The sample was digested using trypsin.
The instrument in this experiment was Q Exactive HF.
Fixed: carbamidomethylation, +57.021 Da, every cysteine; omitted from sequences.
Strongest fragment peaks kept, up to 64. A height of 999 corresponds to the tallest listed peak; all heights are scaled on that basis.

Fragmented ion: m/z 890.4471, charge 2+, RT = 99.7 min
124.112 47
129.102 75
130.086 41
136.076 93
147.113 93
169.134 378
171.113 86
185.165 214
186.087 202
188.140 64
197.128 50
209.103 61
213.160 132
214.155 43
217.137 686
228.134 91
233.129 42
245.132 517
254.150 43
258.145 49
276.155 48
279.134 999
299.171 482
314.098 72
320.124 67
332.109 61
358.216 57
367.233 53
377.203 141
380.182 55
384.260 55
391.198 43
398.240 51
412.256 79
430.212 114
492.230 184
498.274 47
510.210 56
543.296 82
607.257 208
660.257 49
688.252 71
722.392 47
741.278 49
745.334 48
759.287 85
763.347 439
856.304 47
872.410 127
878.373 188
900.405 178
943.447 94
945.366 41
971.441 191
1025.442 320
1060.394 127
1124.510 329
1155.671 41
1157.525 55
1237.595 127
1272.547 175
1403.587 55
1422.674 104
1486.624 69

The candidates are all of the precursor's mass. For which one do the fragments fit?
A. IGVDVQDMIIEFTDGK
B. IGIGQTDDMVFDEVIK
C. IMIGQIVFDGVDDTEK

C (IMIGQIVFDGVDDTEK).

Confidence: 0.99
Peak identities:
mz,ion
129.102,y1-H2O
130.086,y1-NH3
147.113,y1
171.113,internal IG
185.165,internal IV-CO
186.087,internal GQ
213.160,internal IV
217.137,a2
245.132,b2
258.145,y2-H2O
276.155,y2
299.171,internal IGQ
314.098,internal DDT-H2O
320.124,internal FDG
332.109,internal DDT
358.216,b3
377.203,y3
398.240,internal GQIV
412.256,internal IGQI
430.212,internal MIGQ
492.230,y4
543.296,b5
607.257,y5
745.334,y7-H2O
763.347,y7
878.373,y8
1025.442,y9
1124.510,y10
1237.595,y11
1422.674,y13